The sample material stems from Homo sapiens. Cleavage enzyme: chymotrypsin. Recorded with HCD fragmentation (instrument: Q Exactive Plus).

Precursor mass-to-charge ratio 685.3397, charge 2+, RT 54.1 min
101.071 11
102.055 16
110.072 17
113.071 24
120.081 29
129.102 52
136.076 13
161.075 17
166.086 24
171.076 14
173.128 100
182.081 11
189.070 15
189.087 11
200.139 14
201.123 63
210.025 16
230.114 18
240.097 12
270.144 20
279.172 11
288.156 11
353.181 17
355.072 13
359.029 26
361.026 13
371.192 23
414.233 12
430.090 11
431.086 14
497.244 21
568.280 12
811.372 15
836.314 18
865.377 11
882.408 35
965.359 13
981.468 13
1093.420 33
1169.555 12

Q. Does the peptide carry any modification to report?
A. No, there is none to report.

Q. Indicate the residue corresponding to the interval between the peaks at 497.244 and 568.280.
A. gap=71.036; residue=alanine (A); residue mass=71.037

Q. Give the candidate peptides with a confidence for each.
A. SLSTVANEAHNNL
Chance of being right: 99%

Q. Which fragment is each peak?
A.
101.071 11 unknown
102.055 16 E immonium
110.072 17 H immonium
113.071 24 unknown
120.081 29 unknown
129.102 52 unknown
136.076 13 unknown
161.075 17 unknown
166.086 24 unknown
171.076 14 int. ST-H2O
173.128 100 a2
182.081 11 unknown
189.070 15 unknown
189.087 11 int. ST
200.139 14 unknown
201.123 63 b2
210.025 16 unknown
230.114 18 unknown
240.097 12 unknown
270.144 20 b3-H2O
279.172 11 unknown
288.156 11 b3
353.181 17 unknown
355.072 13 unknown
359.029 26 unknown
361.026 13 unknown
371.192 23 b4-H2O
414.233 12 unknown
430.090 11 unknown
431.086 14 unknown
497.244 21 y4
568.280 12 y5
811.372 15 y7
836.314 18 unknown
865.377 11 y8-NH3
882.408 35 y8
965.359 13 unknown
981.468 13 y9
1093.420 33 unknown
1169.555 12 y11

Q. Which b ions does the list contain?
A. b2 and b3.